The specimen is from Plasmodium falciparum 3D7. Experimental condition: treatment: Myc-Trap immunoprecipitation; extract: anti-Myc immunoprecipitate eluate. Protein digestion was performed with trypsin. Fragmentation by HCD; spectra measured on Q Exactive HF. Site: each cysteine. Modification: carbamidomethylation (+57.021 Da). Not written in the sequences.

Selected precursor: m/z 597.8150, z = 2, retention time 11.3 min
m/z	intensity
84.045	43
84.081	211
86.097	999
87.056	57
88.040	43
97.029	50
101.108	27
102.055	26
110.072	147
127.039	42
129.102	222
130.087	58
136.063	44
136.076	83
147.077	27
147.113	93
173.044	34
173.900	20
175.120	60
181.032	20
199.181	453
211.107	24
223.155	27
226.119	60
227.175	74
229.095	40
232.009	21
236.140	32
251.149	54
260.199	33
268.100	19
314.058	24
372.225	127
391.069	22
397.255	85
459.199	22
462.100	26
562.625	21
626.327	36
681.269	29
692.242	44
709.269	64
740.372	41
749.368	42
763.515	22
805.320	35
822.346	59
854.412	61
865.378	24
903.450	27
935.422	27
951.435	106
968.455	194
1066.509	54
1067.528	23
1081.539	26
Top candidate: IINNNNDHIK
Certainty: 0.99
Other candidates: none close
Chemical formula: C50H83N17O17
Calculated monoisotopic mass: 1193.6153 Da
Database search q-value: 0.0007
Measured neutral mass: 1193.615 Da
Fragment annotation:
m/z 84.08: Imm-K-NH3
m/z 86.10: Imm-L/I
m/z 87.06: Imm-N
m/z 88.04: Imm-D
m/z 101.11: Imm-K
m/z 110.07: Imm-H
m/z 129.10: y1-H2O
m/z 130.09: y1-NH3
m/z 147.11: y1
m/z 199.18: a2
m/z 223.16: int HI-CO
m/z 227.18: b2
m/z 229.10: int NN
m/z 251.15: int HI
m/z 260.20: y2
m/z 397.26: y3
m/z 626.33: y5
m/z 740.37: y6
m/z 854.41: y7
m/z 951.44: y8-NH3
m/z 968.46: y8
m/z 1081.54: y9